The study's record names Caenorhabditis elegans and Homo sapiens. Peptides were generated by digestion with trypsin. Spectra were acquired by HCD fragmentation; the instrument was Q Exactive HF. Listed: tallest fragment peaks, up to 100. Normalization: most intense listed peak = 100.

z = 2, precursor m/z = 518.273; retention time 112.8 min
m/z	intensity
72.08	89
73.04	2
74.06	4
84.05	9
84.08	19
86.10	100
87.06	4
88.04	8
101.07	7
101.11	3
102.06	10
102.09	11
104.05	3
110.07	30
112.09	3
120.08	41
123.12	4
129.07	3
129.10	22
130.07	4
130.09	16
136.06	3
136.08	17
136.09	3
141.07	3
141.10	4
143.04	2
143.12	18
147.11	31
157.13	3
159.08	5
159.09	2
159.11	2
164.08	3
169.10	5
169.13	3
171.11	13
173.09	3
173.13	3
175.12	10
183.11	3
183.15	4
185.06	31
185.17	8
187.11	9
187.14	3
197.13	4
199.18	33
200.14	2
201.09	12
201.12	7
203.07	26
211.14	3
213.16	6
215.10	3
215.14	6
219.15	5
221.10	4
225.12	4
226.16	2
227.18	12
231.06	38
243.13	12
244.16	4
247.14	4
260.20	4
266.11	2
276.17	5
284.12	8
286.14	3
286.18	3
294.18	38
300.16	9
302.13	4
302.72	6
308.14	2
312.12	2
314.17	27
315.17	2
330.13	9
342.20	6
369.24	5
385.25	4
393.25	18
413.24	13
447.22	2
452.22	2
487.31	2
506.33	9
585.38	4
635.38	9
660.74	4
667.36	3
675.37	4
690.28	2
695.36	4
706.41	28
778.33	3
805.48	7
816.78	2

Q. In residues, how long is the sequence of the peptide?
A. Residue count: 9.

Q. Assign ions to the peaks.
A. 147.11 -> y_1 | 294.18 -> y_2 | 393.25 -> y_3 | 506.33 -> y_4 | 706.41 -> y_6 | 805.48 -> y_7 | 231.06 -> b_2 | 330.13 -> b_3 | 129.10 -> y_1-H2O | 130.09 -> y_1-NH3 | 276.17 -> y_2-H2O | 312.12 -> b_3-H2O | 88.04 -> a_1 | 203.07 -> a_2 | 302.13 -> a_3 | 143.12 -> int(VA-CO) | 171.11 -> int(VA) | 173.09 -> int(AE-CO) | 185.17 -> int(IV-CO) | 187.11 -> int(DV-CO) | 201.09 -> int(AE) | 213.16 -> int(IV) | 215.10 -> int(DV) | 215.14 -> int(EI-CO) | 219.15 -> int(VF-CO) | 225.12 -> int(EI-H2O) | 243.13 -> int(EI) | 247.14 -> int(VF) | 286.14 -> int(DVA) | 300.16 -> int(VAE) | 314.17 -> int(AEI) | 342.20 -> int(EIV) | 413.24 -> int(VAEI) | 72.08 -> imm V | 84.05 -> imm E-H2O | 84.08 -> imm K-NH3 | 86.10 -> imm L/I | 101.11 -> imm K | 102.06 -> imm E | 120.08 -> imm F

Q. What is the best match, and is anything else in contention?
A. DDVAEIVFK
Assignment confidence: 99%